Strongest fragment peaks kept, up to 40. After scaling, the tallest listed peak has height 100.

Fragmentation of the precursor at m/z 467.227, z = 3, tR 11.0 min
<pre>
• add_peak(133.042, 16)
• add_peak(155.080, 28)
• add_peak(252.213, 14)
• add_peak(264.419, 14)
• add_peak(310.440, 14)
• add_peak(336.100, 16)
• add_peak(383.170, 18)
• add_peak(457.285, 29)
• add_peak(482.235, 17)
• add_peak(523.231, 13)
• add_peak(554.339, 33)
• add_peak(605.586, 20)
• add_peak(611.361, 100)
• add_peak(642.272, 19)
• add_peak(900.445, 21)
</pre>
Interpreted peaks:
  133.04 Imm-C(cam)
  155.08 internal GP
  383.17 b5-H2O
  457.29 y4
  482.24 b6-H2O
  554.34 y5
  611.36 y6
  642.27 b7-H2O
  900.45 y8
Candidate sequences:
#1 QASGGVC[Carbamidomethyl]EGPPRGK - 90%
Calculated mass: 1398.6674 Da
Matched intensity: 75%
Cleavages seen: 4 of 13
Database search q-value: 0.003
Neutral mass: 1398.659 Da

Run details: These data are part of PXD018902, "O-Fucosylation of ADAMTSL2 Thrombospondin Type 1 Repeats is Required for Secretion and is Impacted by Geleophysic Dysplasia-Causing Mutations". Sample: Mus musculus. Sample details: strain: HEK293T (expression host); material: purified recombinant ADAMTSL2-Myc-6xHis protein. For digestion, trypsin was used. Which instrument and fragmentation? Q Exactive and HCD.